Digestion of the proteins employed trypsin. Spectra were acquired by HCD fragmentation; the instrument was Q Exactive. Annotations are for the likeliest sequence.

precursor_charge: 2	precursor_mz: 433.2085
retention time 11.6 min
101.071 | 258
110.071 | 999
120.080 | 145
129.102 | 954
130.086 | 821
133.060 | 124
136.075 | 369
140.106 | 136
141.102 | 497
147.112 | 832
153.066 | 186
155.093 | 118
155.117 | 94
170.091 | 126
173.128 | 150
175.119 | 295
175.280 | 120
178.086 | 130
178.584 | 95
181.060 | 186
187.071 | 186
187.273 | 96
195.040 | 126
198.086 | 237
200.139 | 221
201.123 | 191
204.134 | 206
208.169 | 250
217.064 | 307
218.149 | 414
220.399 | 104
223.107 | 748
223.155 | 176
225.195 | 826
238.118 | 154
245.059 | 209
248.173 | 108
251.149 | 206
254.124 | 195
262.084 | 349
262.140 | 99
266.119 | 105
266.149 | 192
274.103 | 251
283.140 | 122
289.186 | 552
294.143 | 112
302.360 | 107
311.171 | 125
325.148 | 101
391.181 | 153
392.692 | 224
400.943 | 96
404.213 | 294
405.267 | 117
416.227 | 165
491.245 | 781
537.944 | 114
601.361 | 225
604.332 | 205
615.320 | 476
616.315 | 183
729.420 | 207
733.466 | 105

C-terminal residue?
Lysine (K).

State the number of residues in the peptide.
8 residues in total.

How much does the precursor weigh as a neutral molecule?
Mass (neutral) 864.402 Da, computed as (m/z − 1.00728) × 2.

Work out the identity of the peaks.
m/z 147.112: y(1)
m/z 218.149: y(2)
m/z 289.186: y(3)
m/z 404.213: y(4)
m/z 491.245: y(5)
m/z 604.332: y(6)
m/z 262.084: b(2)
m/z 129.102: y(1)-H2O
m/z 130.086: y(1)-NH3
m/z 200.139: y(2)-H2O
m/z 201.123: y(2)-NH3
m/z 198.086: b(2)-CH4SO
m/z 245.059: b(2)-NH3
m/z 311.171: b(3)-CH4SO
m/z 274.103: internal SDA

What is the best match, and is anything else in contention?
1. M[+15.9949]NLSDAAK | confident, 99%

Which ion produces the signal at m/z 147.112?
m/z 147.112 corresponds to y(1), i.e. the last residue (K), charge 1+.

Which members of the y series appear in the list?
y1, y2, y3, y4, y5 and y6.

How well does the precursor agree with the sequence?
By calculation the m/z is 433.2078, which means an error of +1.5 ppm.

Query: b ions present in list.
b2.